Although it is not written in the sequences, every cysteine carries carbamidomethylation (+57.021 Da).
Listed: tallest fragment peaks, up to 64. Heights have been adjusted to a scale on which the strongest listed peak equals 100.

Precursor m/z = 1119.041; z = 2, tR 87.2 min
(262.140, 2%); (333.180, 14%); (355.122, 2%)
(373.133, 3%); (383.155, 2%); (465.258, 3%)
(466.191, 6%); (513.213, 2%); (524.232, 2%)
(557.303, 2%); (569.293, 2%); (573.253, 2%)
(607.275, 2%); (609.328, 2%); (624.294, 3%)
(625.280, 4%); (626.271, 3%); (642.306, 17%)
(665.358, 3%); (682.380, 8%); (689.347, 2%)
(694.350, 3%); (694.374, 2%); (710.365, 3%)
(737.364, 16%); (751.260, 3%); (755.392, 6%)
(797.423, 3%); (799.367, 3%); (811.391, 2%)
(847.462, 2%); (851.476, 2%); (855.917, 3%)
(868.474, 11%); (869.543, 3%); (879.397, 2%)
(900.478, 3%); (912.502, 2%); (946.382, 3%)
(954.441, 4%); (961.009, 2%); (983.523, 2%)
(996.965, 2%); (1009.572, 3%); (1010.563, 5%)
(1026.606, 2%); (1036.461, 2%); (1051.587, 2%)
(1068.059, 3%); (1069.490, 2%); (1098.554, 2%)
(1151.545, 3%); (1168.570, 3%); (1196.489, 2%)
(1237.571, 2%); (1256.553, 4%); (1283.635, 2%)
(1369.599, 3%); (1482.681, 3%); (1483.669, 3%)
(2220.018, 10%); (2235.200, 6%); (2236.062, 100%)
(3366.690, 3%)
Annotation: 262.14: y2; 333.18: y3; 1069.49: y9; 1369.60: y12; 1482.68: y13; 373.13: b3; 642.31: b6; 755.39: b7; 868.47: b8; 1168.57: b11; 355.12: b3-H2O; 624.29: b6-H2O; 625.28: b6-NH3; 1151.55: b11-NH3
Top candidate: EENGVLILNDANFDNFVADK (90%)
Molecular formula: C98H149N25O35; Calculated mass: 2236.0648 Da; Share of listed intensity explained: 23%; Cleavages seen: 7 of 19; Source protein: Protein disulfide-isomerase A4 (PDIA4, Q29RV1); Protein positions: 59-78; Taxon: Bos taurus; Neutral mass: 2236.067 Da

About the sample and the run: Organism(s): Bos taurus. Enzymatic digestion was performed using trypsin. MS used: timsTOF Pro.